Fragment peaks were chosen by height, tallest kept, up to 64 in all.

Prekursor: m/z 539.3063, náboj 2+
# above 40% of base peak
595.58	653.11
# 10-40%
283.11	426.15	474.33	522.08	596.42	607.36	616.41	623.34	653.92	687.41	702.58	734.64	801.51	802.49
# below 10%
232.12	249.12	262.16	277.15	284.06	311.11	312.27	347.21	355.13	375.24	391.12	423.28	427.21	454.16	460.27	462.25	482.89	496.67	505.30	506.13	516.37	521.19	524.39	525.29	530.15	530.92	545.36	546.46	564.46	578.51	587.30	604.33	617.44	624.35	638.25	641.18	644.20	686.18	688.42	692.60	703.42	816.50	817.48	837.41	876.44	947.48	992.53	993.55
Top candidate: IYNAAAVLSR
ID confidence: very high, 99%
Modified residues: none | Elemental formula: C48H80N14O14 | Error: +0.2 ppm | Explained intensity: 30% | Backbone bonds with an ion: 8 of 9
What each peak is: 801.51 y8, 616.41 y6, 474.33 y4, 687.41 y7, 802.49 y8+i, 545.36 y5, 249.12 a2, 462.25 b4, 375.24 y3, 530.15 prec-H2O²⁺, 277.15 b2, 482.89 y9²⁺, 947.48 y9-NH3, 703.42 b7, 262.16 y2, 604.33 b6, 816.50 b8, 617.44 y6+i, 505.30 a5, 587.30 b6-NH3, 817.48 b8+i, 688.42 y7+i, 546.46 y5+i

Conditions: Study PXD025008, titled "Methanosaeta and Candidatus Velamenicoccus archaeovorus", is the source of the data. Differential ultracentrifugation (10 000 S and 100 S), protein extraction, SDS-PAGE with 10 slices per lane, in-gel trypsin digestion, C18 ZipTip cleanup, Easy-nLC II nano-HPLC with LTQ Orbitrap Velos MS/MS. Recorded for this sample: run type: fraction series; organism: Methanosaeta and Candidatus Velamenicoccus archaeovorus (enrichment culture); material: cells; medium: methanogenic medium with limonene as carbon source; extract: 10 000 S pellet (10kS cells); fraction: gel slice 01. Proteins were digested with trypsin. Mass spectrometer: LTQ Orbitrap Velos. Fragmentation method: CID. Low-resolution MS/MS; allow 0.5 m/z on fragment masses.